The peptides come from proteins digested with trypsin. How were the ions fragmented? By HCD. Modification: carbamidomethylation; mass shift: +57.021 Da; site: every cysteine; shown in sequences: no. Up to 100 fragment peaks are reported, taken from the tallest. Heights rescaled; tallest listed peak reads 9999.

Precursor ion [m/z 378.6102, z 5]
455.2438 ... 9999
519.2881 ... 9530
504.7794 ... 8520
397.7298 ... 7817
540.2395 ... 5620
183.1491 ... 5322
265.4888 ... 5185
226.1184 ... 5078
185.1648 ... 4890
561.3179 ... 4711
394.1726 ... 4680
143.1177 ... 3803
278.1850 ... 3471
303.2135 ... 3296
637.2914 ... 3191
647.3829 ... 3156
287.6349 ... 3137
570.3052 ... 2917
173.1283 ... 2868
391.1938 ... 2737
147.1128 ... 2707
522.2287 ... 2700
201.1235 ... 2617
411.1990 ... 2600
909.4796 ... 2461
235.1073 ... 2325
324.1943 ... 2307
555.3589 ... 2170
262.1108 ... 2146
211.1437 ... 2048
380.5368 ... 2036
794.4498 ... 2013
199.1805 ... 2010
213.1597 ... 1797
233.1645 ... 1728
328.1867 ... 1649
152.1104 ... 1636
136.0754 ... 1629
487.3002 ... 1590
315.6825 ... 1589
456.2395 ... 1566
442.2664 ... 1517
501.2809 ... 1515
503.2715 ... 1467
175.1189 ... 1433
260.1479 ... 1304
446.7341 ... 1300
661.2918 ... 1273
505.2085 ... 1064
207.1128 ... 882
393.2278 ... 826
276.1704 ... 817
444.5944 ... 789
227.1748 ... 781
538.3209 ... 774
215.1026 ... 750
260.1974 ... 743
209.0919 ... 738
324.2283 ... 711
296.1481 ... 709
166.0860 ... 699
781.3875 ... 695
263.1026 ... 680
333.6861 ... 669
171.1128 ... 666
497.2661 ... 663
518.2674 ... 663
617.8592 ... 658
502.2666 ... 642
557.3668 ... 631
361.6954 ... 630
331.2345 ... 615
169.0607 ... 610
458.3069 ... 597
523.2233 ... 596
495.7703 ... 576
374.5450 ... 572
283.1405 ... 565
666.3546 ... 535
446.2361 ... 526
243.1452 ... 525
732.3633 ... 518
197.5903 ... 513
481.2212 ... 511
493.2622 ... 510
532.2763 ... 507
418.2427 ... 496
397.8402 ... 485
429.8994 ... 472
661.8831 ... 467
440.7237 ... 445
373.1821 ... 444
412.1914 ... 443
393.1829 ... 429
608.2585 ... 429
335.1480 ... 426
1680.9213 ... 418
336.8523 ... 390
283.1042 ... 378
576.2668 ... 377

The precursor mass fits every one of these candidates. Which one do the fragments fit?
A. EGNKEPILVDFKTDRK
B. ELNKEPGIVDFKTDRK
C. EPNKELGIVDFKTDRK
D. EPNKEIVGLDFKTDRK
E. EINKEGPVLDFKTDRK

Option A: EGNKEPILVDFKTDRK. Matching the b and y ions to the spectrum gives 19 for A, 17 for B, 17 for C, 13 for D and 15 for E.

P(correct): 99%
Fragment matches: 147.1128 (y1), 303.2135 (y2), 152.1104 (y2^2+), 418.2427 (y3), 519.2881 (y4), 260.1479 (y4^2+), 647.3829 (y5), 324.1943 (y5^2+), 794.4498 (y6), 397.7298 (y6^2+), 265.4888 (y6^3+), 909.4796 (y7), 455.2438 (y7^2+), 504.7794 (y8^2+), 336.8523 (y8^3+), 561.3179 (y9^2+), 374.5450 (y9^3+), 617.8592 (y10^2+), 444.5944 (y11^3+), 501.2809 (y4-18), 502.2666 (y4-17), 315.6825 (y5-17^2+), 446.2361 (y7-18^2+), 446.7341 (y7-17^2+), 495.7703 (y8-18^2+), 169.0607 (b2-18), 283.1042 (b3-18), 411.1990 (b4-18), 540.2395 (b5-18), 637.2914 (b6-18), 183.1491 (internal PI-28), 185.1648 (internal LV-28), 199.1805 (internal IL-28), 211.1437 (internal PI), 213.1597 (internal LV), 215.1026 (internal VD), 227.1748 (internal IL), 235.1073 (internal DF-28), 243.1452 (internal NK), 263.1026 (internal DF), 276.1704 (internal FK), 324.2283 (internal PIL), 328.1867 (internal LVD), 373.1821 (internal TDR), 538.3209 (internal PILVD)